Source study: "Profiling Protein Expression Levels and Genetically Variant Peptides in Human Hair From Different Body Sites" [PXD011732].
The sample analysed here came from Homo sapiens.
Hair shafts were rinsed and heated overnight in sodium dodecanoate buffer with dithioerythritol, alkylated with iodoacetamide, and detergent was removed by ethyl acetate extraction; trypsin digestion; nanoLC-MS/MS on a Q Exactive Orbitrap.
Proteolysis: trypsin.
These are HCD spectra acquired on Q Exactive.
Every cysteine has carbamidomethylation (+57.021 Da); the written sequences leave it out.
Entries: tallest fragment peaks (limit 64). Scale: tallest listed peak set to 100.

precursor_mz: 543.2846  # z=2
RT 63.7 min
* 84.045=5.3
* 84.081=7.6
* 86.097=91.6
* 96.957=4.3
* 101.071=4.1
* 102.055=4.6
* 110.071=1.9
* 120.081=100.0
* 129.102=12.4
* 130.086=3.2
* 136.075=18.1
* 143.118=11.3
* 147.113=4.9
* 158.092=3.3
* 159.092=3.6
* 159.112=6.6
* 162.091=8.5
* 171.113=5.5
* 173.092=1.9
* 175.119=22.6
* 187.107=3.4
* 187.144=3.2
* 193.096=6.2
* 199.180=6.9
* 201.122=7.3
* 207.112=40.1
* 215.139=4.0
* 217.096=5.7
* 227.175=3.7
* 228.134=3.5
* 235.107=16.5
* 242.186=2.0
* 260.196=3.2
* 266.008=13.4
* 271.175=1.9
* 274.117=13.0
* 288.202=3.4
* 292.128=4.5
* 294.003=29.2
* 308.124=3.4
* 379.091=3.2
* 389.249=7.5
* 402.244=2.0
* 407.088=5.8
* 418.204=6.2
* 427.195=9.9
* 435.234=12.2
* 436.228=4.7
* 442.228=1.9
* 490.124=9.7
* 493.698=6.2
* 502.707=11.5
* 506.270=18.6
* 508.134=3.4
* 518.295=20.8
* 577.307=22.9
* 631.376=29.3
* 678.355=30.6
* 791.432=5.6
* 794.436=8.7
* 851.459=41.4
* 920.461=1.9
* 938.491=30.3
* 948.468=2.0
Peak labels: 84.045 (immonium E-18); 86.097 (immonium L/I); 102.055 (immonium E); 120.081 (immonium F); 136.075 (immonium Y); 158.092 (y1-17); 175.119 (y1); 187.144 (internal TL-28); 207.112 (a2); 215.139 (internal TL); 217.096 (b2-18); 235.107 (b2); 271.175 (y2-17); 274.117 (b3-18); 288.202 (y2); 292.128 (b3); 308.124 (internal SGY); 389.249 (y3); 518.295 (y4); 631.376 (y5); 794.436 (y6); 851.459 (y7); 938.491 (y8)
Top hit: FSGYIETLR
Match probability: 99%
Chemical formula: C50H76N12O15; Calculated mass: 1084.5553 Da; Bond coverage: 8 of 8; From protein: Keratin, type II cuticular Hb5 (KRT85, P78386); Protein positions: 172-180; Precursor neutral mass: 1084.555 Da; Peptide ends: one end was not made by the enzyme; Order taken from the database: none